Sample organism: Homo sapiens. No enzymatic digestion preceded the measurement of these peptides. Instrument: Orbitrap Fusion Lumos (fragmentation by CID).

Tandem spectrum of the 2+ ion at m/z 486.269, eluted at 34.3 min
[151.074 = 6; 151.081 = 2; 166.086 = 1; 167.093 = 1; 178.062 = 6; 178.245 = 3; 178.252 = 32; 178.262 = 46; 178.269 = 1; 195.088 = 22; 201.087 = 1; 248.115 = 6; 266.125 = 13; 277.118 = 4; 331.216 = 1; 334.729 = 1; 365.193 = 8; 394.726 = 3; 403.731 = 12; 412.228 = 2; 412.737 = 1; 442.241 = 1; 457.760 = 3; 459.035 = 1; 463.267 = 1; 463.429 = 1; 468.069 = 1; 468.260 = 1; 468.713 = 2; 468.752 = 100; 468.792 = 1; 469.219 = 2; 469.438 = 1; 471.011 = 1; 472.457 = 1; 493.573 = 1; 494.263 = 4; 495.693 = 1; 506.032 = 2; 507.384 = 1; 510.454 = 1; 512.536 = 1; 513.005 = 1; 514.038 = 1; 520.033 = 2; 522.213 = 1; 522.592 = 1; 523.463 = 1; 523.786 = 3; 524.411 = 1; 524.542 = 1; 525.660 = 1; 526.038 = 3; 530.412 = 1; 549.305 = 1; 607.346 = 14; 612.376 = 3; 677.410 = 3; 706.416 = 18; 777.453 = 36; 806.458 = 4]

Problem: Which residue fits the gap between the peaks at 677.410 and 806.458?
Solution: The residue mass of glutamate (E) is 129.043, which matches the gap of 129.048.

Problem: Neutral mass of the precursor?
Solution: 970.523 Da, calculated as (m/z − 1.00728) × 2.

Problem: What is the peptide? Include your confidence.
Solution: GHAVLKAEF, almost certain, 99%

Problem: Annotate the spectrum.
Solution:
y1	166.086
a2	167.093
b2	195.088
b3-18	248.115
b3	266.125
y2-18	277.118
b4	365.193
b8-18^2+	394.726
b8^2+	403.731
y8^2+	457.760
y4	494.263
y5	607.346
b7	677.410
y6	706.416
y7	777.453
b8	806.458

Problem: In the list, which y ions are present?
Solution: y1, y4, y5, y6, y7 and y8.

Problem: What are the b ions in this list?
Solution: b2, b3, b4, b7 and b8.

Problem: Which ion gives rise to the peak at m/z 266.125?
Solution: The annotation at m/z 266.125 is b3, which stands for the first 3 residues (GHA), charge 1+.

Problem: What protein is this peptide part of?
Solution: Cullin-4A (CUL4A, Q13619), residues 574 to 582.